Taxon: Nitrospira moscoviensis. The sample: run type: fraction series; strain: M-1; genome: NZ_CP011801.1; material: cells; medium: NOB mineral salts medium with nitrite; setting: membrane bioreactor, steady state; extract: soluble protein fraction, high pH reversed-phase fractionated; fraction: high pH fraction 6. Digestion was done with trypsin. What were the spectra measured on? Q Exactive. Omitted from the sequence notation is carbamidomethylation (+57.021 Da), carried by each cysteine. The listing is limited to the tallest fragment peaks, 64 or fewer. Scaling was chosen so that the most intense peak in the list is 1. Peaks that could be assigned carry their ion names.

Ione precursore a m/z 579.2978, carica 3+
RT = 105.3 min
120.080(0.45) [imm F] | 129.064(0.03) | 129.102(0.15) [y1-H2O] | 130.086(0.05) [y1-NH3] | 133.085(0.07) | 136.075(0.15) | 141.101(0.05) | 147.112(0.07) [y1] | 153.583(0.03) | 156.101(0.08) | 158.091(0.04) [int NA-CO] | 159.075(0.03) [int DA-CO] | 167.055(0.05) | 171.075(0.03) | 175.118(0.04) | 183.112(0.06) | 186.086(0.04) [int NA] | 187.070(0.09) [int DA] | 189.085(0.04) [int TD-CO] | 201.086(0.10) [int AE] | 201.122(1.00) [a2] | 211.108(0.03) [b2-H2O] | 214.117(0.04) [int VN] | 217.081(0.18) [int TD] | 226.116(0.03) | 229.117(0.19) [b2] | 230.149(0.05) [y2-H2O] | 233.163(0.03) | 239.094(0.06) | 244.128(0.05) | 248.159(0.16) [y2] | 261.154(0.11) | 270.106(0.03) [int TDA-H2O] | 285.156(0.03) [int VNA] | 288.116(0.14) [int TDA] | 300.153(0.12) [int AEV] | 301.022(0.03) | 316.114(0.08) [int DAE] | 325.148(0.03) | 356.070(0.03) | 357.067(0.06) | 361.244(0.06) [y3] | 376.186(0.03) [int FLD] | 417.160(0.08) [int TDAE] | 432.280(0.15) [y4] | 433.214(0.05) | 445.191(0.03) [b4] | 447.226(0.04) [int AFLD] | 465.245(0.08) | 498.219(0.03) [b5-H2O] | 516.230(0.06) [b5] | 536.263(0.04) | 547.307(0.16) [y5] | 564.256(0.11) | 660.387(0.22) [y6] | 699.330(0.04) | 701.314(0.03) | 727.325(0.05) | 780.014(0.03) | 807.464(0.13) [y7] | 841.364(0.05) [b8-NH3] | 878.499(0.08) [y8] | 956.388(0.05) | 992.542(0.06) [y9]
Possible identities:
- DITDAEVNAFLDALTK (confidence 0.90)
Elemental formula: C76H122N18O28 | Monoisotopic mass: 1734.8676 Da | Intensity explained: 74% | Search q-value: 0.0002 | Measured neutral mass: 1734.872 Da
Looks chimeric with: RFEMYNDTVLGFNK (3+), giving y2 261.154, y4 465.245, b4 564.256, b5 727.325, b7 956.388